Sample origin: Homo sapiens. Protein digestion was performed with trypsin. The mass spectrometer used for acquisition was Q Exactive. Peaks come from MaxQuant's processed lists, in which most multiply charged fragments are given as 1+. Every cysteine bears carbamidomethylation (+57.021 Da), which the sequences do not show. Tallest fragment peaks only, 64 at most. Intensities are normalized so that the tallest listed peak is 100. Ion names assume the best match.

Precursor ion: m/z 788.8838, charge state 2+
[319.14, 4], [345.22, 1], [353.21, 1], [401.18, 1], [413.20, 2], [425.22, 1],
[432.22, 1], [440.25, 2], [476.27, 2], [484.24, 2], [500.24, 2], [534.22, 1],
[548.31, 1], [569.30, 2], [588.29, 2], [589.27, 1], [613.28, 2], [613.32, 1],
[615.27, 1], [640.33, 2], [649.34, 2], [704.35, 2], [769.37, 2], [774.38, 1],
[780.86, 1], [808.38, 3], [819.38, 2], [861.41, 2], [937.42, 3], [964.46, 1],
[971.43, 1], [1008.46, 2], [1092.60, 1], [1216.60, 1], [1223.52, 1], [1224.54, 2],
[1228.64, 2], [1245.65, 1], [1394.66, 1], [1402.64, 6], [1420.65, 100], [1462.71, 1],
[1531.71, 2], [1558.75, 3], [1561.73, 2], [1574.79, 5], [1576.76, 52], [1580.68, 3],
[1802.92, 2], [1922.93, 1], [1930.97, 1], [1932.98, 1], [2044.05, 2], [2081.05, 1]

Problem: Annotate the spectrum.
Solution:
  345.22 y3
  476.27 y4
  808.38 y7
  937.42 y8
  1008.46 y9
  1224.54 y11
  1420.65 y13
  353.21 b4
  440.25 b5
  569.30 b6
  640.33 b7
  769.37 b8
  1402.64 b14
  413.20 int PVSE
  484.24 int PVSEA
  613.28 int PVSEAE

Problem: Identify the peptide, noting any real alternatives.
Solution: GVPVSEAECTAMGLR
Assignment confidence: near certain